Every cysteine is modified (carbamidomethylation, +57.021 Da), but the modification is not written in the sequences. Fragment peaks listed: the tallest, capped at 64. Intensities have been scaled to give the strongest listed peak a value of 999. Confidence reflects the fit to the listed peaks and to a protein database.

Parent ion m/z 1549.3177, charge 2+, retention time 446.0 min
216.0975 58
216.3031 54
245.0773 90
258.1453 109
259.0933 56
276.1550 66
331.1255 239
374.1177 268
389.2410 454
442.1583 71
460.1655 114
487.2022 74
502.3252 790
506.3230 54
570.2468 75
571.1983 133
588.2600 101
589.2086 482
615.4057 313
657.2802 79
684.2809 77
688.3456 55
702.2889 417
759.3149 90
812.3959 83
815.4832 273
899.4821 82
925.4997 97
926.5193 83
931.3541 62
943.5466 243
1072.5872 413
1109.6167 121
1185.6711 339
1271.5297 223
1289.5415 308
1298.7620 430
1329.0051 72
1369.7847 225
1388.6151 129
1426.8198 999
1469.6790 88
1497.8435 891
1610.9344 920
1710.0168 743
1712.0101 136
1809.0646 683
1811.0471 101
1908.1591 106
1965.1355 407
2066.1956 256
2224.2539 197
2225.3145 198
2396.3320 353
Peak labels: y2 +EK 276.1550, y3 +L 389.2410, y4 +L 502.3252, y5 +I 615.4057, y7 +AE 815.4832, y8 +Q 943.5466, y9 +E 1072.5872, y10 +L 1185.6711, y11 +L 1298.7620, y12 +A 1369.7847, y13 +G 1426.8198, y14 +A 1497.8435, y15 +L 1610.9344, y16 +V 1710.0168, y17 +V 1809.0646, y18 +V 1908.1591, y19 +G 1965.1355, y20 +T 2066.1956, y22 +GT 2224.2539, y24 +GD 2396.3320, b2 +SQ 216.0975, b3 +D 331.1255, b4 +E 460.1655, b5 +E 589.2086, b6 +I 702.2889, b7 +G 759.3149, b9 +DG 931.3541, b13 1289.5415, b14 +V 1388.6151, y2-H2O 258.1453, y8-NH3 926.5193, b4-H2O 442.1583, b5-H2O 571.1983, b6-H2O 684.2809, b13-H2O 1271.5297, b15-H2O 1469.6790, int DE 245.0773, int EE 259.0933, int DEE 374.1177, int DEEI 487.2022
Match: SQDEEIGDGTTGVVVLAGALLEQAEILLEK [near certain]
Mods: none | Monoisotopic mass: 3096.6078 Da | Mass error: +4.2 ppm | Matched intensity: 90% | Cleavages seen: 26 of 29 | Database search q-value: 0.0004 | Protein match: T-complex protein 1 subunit epsilon (TRIADDRAFT_37252, B3RQ14) | Observed mass: 3096.621 Da | Residues the ladder does not order: S1-Q2, A24-E25, E29-K30

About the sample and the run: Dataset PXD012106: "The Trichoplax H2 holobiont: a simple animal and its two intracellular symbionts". Source species: Trichoplax sp. H2. Conditions of this sample: material: whole animals. For digestion, trypsin was used. Peptides were fragmented with HCD and the spectra were recorded on Q Exactive.